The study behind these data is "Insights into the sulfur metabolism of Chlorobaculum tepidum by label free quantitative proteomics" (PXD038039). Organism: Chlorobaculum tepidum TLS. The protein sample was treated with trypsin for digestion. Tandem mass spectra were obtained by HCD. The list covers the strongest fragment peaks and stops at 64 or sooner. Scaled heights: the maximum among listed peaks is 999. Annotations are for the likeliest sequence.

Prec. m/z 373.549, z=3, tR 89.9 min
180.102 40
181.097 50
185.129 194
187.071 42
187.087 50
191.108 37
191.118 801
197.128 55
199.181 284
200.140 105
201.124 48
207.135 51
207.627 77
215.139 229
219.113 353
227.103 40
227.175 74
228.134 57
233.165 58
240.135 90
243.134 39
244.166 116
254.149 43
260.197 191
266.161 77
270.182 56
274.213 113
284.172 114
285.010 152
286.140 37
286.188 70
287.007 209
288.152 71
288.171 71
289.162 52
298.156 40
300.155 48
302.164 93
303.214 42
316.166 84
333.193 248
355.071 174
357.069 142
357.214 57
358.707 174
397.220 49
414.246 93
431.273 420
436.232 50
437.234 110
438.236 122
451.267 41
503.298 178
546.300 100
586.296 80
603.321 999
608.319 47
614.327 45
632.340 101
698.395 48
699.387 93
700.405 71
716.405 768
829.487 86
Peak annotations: 303.214 y2+ +KR, 431.273 y3+ +Q, 546.300 y4+ +D, 603.321 y5+ +G, 302.164 y5++, 716.405 y6+ +L, 358.707 y6++, 829.487 y7+ +L, 219.113 b2+ +AF, 286.188 y2-NH3+, 414.246 y3-NH3+, 207.627 y3-NH3++, 586.296 y5-NH3+, 698.395 y6-H2O+, 191.118 a2+, 185.129 int. AL, 199.181 int. LL-CO, 227.175 int. LL, 286.140 int. LGD
Candidate peptides: {"AFALLGDQKR": "99%"}
Formula: C50H83N15O14; Cleavages seen: 7 of 9; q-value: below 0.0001; Protein: Carboxyl-terminal protease (ctpA-2, Q8KAA8); Position in protein: 558-567